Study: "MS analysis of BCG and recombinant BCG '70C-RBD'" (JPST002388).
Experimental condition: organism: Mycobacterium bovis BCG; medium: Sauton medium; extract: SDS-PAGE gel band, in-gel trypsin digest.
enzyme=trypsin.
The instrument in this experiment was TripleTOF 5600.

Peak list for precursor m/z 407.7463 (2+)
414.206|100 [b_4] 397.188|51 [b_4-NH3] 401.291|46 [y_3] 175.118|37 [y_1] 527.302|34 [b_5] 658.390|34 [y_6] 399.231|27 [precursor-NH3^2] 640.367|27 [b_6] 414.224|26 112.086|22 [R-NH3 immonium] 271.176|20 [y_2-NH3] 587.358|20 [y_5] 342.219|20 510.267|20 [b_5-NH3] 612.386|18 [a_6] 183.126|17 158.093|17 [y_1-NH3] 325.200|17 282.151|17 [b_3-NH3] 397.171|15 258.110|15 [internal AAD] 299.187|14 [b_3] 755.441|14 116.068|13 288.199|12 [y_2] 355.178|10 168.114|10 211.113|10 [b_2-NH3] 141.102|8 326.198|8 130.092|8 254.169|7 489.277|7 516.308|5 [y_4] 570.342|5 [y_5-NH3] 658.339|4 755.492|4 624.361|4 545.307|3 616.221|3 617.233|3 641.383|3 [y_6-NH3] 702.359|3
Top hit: RAADILR
Certainty: confident
Chemical formula: C34H63N13O10
Theoretical neutral mass: 813.4821 Da
Precursor error: -5.0 ppm
Cleavages seen: 6 of 6
Neutral mass: 813.478 Da
Order not shown by the fragments: none